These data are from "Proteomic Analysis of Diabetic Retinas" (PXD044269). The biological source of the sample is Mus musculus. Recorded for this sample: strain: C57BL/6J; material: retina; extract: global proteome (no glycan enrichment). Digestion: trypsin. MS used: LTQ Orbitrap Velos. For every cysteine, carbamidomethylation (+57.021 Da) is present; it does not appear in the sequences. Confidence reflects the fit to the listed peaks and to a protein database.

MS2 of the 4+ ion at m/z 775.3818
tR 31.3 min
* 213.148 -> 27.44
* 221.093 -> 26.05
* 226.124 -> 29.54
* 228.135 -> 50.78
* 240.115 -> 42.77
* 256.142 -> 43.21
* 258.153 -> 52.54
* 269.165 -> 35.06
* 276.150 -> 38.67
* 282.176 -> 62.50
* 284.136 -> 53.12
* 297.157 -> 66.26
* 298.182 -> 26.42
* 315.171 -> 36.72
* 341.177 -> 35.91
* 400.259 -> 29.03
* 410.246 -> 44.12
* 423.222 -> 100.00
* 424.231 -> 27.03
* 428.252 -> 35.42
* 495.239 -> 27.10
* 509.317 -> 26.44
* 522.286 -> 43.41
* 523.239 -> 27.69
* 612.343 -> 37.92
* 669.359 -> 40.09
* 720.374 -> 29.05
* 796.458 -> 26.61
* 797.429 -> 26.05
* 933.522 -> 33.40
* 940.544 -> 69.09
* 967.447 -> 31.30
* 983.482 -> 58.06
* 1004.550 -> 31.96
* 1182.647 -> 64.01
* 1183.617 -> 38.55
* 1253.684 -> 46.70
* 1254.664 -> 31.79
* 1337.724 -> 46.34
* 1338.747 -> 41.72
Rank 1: AGSVLVQAGPWVGYEQANCKGEQFVFEK
Confidence: fairly confident, 90%
Modifications: only the fixed ones; Formula: C140H208N36O42S; Backbone bonds with an ion: 9 of 27; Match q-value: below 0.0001; Observed mass: 3097.498 Da
Identified fragments: 276.150 [y2], 423.222 [y3], 522.286 [y4], 669.359 [y5], 797.429 [y6], 983.482 [y8], 967.447 [y16^2], 315.171 [b4], 428.252 [b5], 297.157 [b4-H2O], 410.246 [b5-H2O], 509.317 [b6-H2O]